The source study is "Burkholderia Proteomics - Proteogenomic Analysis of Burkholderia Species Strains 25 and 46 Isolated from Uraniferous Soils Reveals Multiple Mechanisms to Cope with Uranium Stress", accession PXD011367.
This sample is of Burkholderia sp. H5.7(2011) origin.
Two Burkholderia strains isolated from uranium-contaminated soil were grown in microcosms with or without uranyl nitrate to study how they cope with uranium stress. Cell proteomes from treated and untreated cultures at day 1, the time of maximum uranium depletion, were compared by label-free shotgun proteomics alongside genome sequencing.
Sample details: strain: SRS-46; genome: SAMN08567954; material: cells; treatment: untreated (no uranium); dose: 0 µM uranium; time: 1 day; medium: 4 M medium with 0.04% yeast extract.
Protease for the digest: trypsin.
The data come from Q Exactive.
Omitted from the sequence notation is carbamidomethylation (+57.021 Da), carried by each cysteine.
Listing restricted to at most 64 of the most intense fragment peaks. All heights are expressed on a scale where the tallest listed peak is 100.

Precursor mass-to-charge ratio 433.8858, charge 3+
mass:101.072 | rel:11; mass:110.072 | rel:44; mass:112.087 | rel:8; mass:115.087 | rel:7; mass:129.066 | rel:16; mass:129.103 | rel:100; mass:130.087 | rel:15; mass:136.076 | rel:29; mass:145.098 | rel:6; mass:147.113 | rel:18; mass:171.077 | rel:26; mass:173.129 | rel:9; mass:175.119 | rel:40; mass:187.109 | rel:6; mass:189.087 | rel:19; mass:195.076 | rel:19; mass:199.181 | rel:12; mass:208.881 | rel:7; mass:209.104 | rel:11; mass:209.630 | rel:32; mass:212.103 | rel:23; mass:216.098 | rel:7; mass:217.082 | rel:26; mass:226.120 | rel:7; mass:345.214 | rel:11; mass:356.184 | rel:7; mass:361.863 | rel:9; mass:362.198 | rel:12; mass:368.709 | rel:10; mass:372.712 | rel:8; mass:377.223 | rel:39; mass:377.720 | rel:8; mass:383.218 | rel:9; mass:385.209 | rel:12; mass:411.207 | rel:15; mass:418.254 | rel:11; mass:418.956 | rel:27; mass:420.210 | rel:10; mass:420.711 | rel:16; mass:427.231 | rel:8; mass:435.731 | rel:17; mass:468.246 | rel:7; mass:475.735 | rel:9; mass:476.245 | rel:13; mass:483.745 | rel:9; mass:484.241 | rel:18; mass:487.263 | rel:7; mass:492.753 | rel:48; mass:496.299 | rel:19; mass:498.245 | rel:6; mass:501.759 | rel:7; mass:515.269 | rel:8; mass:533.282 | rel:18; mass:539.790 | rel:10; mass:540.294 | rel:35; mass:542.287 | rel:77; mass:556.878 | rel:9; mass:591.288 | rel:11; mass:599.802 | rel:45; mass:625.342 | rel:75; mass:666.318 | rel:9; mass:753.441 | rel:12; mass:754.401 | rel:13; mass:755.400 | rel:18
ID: TDVNTHVDSRR
Conf.: 99%
Lower-ranked matches: none
Theoretical neutral mass: 1298.6327 Da; Mass error: +2.2 ppm; Explained intensity: 37%; Bond coverage: 8 of 10; Precursor neutral mass: 1298.636 Da; Order not fixed by the main ion series: H6-V7, S9-R10
Identified fragments: 110.072: imm H, 112.087: imm R-NH3, 175.119: y1, 189.087: a2, 209.630: y3²⁺, 217.082: b2, 361.863: y9³⁺, 385.209: y6²⁺, 418.254: y3, 435.731: y7²⁺, 483.745: y8-H2O²⁺, 484.241: y8-NH3²⁺, 492.753: y8²⁺, 515.269: y4-H2O, 533.282: y4, 542.287: y9²⁺, 591.288: y10-NH3²⁺, 599.802: y10²⁺